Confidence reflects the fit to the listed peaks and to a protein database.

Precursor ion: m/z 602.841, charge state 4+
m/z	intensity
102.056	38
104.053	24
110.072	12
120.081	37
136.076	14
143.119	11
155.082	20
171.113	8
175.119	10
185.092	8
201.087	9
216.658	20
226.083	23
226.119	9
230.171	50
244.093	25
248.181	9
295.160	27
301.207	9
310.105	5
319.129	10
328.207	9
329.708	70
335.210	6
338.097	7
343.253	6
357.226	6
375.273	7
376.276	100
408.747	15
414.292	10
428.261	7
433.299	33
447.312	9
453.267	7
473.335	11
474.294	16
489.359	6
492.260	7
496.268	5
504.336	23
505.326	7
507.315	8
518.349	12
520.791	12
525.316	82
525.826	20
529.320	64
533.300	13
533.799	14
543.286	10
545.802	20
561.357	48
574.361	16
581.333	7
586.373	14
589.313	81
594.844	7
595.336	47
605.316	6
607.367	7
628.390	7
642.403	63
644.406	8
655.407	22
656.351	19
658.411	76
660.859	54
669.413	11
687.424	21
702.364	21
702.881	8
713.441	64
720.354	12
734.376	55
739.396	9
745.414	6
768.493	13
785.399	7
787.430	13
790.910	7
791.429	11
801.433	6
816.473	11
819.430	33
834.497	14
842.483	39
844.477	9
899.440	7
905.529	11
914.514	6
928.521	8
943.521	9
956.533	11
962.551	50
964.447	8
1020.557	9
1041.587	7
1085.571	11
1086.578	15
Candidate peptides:
- [TMT6plex]-K[TMT6plex]DC[Carbamidomethyl]EVVMM[Oxidation]IGLPGAGK[TMT6plex], probability 95%
Backbone bonds with an ion: 12 of 15
Residues the ladder does not order: K1-E4
Peaks accounted for: Imm-E at 102.056, Imm-M at 104.053, internal PGA at 226.119, cleaved tag at 230.171, y5++ at 329.708, y1+ at 376.276, y2+ at 433.299, b4++ at 496.268, y3+ at 504.336, b5++ at 545.802, y4+ at 561.357, b6++ at 595.336, y5+ at 658.411, b7++ at 660.859, b8++ at 734.376, b9++ at 790.910, b10++ at 819.430, a3+ at 834.497, b3-H2O+ at 844.477

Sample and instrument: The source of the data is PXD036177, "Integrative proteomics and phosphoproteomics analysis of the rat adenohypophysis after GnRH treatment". organism=Rattus norvegicus. Sample conditions: material: adenohypophysis; multiplexed conditions: negative control and GnRH (gonadorelin) treated. Digestion protease: trypsin. These are HCD spectra acquired on Q Exactive HF.